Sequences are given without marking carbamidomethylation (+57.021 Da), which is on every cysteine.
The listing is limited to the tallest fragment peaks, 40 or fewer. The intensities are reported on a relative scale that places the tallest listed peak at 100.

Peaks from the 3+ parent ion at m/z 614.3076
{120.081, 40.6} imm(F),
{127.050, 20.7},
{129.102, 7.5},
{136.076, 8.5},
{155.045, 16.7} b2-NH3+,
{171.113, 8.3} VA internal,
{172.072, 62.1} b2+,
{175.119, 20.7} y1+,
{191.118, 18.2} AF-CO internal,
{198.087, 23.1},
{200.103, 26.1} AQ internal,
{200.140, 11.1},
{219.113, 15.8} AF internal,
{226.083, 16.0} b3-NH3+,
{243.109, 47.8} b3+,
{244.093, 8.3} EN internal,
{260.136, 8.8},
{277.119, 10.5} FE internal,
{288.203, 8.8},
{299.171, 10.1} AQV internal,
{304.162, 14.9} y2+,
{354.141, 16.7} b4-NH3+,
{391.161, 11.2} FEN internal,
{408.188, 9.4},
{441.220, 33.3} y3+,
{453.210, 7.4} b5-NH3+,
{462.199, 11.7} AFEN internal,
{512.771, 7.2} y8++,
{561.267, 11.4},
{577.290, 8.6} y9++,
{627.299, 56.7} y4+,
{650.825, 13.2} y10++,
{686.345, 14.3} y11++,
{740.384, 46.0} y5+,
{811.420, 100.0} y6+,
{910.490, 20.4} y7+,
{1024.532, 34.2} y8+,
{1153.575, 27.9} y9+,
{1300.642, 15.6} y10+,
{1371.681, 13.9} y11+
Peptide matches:
- GNAQVAFENVALWHER (0.99)
Modified residues: none
Molecular formula: C82H121N25O24
Monoisotopic mass: 1839.9016 Da
Error: -0.4 ppm
Explained intensity: 87%
Cleavages seen: 13 of 15
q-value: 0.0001
Source protein: Adenylosuccinate lyase (GQ588_05365, A0A857DIE7)
Residues whose order the peaks leave open: G1-N2, Q4-V5

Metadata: Organism: Dehalobacter restrictus. Peptides were generated by digestion with trypsin. Instrument and fragmentation method: Orbitrap Exploris 480, HCD.